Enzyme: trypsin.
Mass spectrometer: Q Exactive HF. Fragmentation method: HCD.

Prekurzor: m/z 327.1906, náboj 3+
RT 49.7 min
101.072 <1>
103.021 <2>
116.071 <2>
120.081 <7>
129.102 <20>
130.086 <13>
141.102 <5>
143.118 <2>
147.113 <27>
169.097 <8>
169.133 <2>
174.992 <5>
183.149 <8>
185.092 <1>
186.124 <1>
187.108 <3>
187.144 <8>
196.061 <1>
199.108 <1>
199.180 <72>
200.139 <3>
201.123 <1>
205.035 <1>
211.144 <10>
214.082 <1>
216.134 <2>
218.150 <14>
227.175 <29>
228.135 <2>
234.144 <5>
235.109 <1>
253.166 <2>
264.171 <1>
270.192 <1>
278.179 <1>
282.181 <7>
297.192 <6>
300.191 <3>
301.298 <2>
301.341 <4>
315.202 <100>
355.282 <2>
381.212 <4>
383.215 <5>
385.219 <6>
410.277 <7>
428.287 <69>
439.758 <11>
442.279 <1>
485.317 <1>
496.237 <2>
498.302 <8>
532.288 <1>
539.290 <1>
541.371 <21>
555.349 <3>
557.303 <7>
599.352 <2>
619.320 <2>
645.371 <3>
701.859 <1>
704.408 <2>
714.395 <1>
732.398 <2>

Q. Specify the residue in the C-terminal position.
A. K = lysine.

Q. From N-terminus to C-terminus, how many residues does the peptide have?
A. 8 residues long.

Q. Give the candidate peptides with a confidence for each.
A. TLRIDFSK (0.99)

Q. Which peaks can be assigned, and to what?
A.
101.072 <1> n/a
103.021 <2> n/a
116.071 <2> n/a
120.081 <7> imm(F)
129.102 <20> y(1)-H2O
130.086 <13> y(1)-NH3
141.102 <5> n/a
143.118 <2> n/a
147.113 <27> y(1)
169.097 <8> n/a
169.133 <2> n/a
174.992 <5> n/a
183.149 <8> n/a
185.092 <1> n/a
186.124 <1> b(3)^2
187.108 <3> n/a
187.144 <8> a(2)
196.061 <1> n/a
199.108 <1> n/a
199.180 <72> n/a
200.139 <3> n/a
201.123 <1> n/a
205.035 <1> n/a
211.144 <10> n/a
214.082 <1> n/a
216.134 <2> y(2)-H2O
218.150 <14> n/a
227.175 <29> n/a
228.135 <2> n/a
234.144 <5> y(2)
235.109 <1> n/a
253.166 <2> n/a
264.171 <1> n/a
270.192 <1> n/a
278.179 <1> n/a
282.181 <7> n/a
297.192 <6> n/a
300.191 <3> n/a
301.298 <2> n/a
301.341 <4> n/a
315.202 <100> n/a
355.282 <2> n/a
381.212 <4> y(3)
383.215 <5> y(6)^2
385.219 <6> n/a
410.277 <7> n/a
428.287 <69> n/a
439.758 <11> y(7)^2
442.279 <1> n/a
485.317 <1> n/a
496.237 <2> y(4)
498.302 <8> n/a
532.288 <1> n/a
539.290 <1> n/a
541.371 <21> n/a
555.349 <3> n/a
557.303 <7> n/a
599.352 <2> b(5)
619.320 <2> n/a
645.371 <3> n/a
701.859 <1> n/a
704.408 <2> n/a
714.395 <1> n/a
732.398 <2> n/a

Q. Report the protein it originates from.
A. Polypyrimidine tract-binding protein 2 (Ptbp2, Q91Z31), residues 249 to 256; it is shared, with other genes numbering 2.

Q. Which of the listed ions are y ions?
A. y1, y2, y3, y4, y6 and y7.

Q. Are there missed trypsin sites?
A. Missed sites: 1, after R3.